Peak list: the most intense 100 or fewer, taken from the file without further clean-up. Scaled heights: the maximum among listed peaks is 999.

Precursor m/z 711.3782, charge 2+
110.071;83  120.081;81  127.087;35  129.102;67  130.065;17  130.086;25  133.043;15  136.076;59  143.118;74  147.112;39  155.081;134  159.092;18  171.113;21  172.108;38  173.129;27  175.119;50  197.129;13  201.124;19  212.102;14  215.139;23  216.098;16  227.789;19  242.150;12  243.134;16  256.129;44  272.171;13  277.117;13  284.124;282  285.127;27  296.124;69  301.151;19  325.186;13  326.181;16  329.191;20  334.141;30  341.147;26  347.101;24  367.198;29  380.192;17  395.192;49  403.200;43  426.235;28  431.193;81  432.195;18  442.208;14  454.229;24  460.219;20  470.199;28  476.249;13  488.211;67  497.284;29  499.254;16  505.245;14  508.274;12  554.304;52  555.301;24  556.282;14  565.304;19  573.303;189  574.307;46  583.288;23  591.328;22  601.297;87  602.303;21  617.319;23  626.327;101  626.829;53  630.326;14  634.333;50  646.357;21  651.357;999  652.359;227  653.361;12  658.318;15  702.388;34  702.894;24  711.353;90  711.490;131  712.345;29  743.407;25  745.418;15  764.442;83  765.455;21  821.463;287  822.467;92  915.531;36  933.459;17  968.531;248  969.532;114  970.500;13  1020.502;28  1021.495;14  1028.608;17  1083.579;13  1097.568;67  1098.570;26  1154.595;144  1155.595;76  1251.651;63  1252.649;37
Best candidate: GLPGEFGLPGPAGPR (99%)
Modifications: none; Molecular formula: C65H100N18O18; Error: -3.1 ppm; Matched intensity: 73%; Bond coverage: 12 of 14; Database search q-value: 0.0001; Protein: Collagen alpha-2(I) chain (Col1a2, Q01149); Location: 580-594
Matched peaks: 175.119 -> y1, 272.171 -> y2, 329.191 -> y3, 497.284 -> y5, 554.304 -> y6, 651.357 -> y7, 326.181 -> y7²⁺, 764.442 -> y8, 821.463 -> y9, 968.531 -> y10, 1097.568 -> y11, 1154.595 -> y12, 1251.651 -> y13, 626.327 -> y13²⁺, 171.113 -> b2, 325.186 -> b4, 454.229 -> b5, 601.297 -> b6, 658.318 -> b7, 634.333 -> y7-NH3, 617.319 -> y13-H2O²⁺, 583.288 -> b6-H2O, 143.118 -> a2, 426.235 -> a5, 573.303 -> a6, 630.326 -> a7, 127.087 -> internal PG-CO, 155.081 -> internal PG, 277.117 -> internal EF, 284.124 -> internal PGE, 334.141 -> internal GEF, 380.192 -> internal PGPAG, 431.193 -> internal PGEF, 488.211 -> internal PGEFG, 120.081 -> Imm-F, 285.127 -> internal PGE M+1, 432.195 -> internal PGEF M+1, 574.307 -> a6 M+1, 602.303 -> b6 M+1, 626.829 -> y13²⁺ M+1, 652.359 -> y7 M+1, 653.361 -> y7 M+2, 822.467 -> y9 M+1, 969.532 -> y10 M+1, 1098.570 -> y11 M+1, 1155.595 -> y12 M+1, 1252.649 -> y13 M+1

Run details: Organism of origin: Mus musculus. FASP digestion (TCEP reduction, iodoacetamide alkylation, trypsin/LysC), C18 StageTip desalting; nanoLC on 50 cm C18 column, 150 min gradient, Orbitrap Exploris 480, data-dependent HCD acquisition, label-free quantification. Protease: trypsin. The spectra come from Orbitrap Exploris 480, and fragmentation was by HCD.